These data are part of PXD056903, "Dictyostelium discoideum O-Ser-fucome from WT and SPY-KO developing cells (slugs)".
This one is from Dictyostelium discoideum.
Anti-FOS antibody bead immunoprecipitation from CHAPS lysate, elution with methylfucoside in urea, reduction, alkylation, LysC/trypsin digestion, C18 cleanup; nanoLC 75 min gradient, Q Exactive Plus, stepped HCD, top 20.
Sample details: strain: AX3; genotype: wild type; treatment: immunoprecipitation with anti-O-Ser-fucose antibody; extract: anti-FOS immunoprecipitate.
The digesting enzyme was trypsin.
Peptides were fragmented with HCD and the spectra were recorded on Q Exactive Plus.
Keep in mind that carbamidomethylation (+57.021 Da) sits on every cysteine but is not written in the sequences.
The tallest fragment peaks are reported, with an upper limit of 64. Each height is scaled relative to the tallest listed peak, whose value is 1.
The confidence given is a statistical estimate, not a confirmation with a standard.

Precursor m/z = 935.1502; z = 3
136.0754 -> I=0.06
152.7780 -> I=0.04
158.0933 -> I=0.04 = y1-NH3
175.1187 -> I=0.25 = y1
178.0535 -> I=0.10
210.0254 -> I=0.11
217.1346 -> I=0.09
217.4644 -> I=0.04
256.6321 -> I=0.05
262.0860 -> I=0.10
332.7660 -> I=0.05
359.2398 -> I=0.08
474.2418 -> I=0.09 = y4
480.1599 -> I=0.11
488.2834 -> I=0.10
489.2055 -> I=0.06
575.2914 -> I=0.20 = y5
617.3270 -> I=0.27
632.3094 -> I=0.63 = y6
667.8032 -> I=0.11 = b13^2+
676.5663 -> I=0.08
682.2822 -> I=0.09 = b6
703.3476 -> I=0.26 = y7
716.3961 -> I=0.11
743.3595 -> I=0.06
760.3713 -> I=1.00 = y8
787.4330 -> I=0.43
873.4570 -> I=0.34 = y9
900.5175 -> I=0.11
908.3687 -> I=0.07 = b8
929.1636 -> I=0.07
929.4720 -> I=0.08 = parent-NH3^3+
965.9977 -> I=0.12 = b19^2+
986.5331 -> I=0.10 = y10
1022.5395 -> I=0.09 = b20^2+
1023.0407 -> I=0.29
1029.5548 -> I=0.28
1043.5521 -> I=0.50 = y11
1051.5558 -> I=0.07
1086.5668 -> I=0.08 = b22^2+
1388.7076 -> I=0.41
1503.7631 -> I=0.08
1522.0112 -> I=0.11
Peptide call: LSHDNDPEVAQGAILSLGLIGAGTNNAR [90%]
PTMs: none
Chemical formula: C118H195N37O42
Calculated monoisotopic mass: 2802.4260 Da
Mass error: +1.0 ppm
Intensity explained: 55%
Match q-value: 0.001
Source protein: 26S proteasome non-ATPase regulatory subunit 2 (psmD2, Q54BC6)
Organism: Dictyostelium discoideum
Residues whose order the peaks leave open: L1-D6, P7-E8, V9-A13, I14-L17, N25-A27